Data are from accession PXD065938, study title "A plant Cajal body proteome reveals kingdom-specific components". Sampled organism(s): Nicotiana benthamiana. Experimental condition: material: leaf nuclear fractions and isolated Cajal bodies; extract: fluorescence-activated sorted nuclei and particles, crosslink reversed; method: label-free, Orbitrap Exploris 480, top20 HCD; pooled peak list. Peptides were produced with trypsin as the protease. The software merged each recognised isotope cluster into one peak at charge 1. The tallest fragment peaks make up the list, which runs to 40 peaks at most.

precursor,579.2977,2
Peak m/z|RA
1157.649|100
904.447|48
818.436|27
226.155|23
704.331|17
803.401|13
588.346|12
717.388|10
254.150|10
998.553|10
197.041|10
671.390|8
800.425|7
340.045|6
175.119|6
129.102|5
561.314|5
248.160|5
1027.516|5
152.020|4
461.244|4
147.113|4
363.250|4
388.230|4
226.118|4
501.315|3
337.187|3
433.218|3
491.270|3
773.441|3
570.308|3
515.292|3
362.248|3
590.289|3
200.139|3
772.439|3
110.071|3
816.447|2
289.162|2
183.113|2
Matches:
  (+26)-NITVNEAQSR	very likely
Modifications: an acetaldehyde adduct on the N-terminus
Monoisotopic mass: 1156.5836 Da
Precursor mass error: -2.4 ppm
Explained intensity: 32%
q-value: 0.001
Measured neutral mass: 1156.581 Da
Peak labels:
175.12  y1
461.24  y4
590.29  y5
704.33  y6
803.40  y7
904.45  y8
254.15  b2
337.19  b3-18
226.16  a2